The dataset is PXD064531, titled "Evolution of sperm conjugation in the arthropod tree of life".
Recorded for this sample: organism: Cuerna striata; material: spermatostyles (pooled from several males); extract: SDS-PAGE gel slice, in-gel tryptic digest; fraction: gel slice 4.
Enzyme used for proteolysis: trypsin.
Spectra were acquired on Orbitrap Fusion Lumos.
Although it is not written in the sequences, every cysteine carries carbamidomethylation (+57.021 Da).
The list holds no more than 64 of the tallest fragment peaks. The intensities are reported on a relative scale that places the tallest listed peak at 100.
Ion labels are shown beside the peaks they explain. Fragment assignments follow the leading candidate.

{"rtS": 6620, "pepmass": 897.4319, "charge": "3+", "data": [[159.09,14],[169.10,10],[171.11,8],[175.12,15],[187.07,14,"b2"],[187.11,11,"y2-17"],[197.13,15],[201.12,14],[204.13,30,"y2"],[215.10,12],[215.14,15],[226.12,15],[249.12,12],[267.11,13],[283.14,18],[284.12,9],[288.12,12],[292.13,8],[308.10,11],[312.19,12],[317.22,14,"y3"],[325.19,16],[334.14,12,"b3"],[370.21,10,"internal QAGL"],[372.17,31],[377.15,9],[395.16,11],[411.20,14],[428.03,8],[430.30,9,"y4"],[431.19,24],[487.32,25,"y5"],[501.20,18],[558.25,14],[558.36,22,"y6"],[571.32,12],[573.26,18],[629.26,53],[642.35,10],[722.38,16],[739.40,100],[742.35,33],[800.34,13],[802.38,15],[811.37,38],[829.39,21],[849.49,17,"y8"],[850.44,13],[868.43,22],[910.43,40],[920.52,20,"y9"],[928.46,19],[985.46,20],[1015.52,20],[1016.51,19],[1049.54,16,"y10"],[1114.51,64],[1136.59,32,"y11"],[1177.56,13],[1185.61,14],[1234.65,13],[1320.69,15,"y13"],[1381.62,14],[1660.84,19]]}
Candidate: GEFYNEASNMQVAISEAYQAGLIGK (99%)
Modifications: none; Calculated mass: 2689.2694 Da; Bonds covered: 12 of 24; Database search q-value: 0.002